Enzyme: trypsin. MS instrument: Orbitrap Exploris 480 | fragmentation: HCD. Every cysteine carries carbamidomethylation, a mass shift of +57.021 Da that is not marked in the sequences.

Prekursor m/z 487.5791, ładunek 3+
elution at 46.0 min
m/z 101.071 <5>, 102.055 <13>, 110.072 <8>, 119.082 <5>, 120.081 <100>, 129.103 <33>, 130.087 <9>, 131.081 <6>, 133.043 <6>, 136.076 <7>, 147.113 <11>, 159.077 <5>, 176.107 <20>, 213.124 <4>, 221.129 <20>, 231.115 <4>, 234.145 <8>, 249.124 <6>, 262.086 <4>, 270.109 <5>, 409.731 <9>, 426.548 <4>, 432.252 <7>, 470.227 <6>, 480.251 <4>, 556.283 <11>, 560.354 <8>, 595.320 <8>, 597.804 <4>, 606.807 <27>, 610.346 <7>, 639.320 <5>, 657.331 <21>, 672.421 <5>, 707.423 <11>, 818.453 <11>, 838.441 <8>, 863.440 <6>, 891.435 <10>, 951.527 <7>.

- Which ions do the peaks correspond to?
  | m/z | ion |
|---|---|
| 120.081 | imm. F |
| 129.103 | y1-H2O |
| 606.807 | y10++ |
| 657.331 | y11++ |
| 221.129 | a2 |
| 556.283 | y9++ |
| 147.113 | y1 |
| 130.087 | y1-NH3 |
| 234.145 | y2 |
| 838.441 | y7 |
| 136.076 | imm. Y |
| 951.527 | y8 |
| 249.124 | b2 |
| 133.043 | imm. C(cam) |
| 597.804 | y10-H2O++ |
| 231.115 | b2-H2O |
| 262.086 | int. TC |

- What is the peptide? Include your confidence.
  FTTCLSRYPTSK
Match confidence: 0.99
Other candidates: -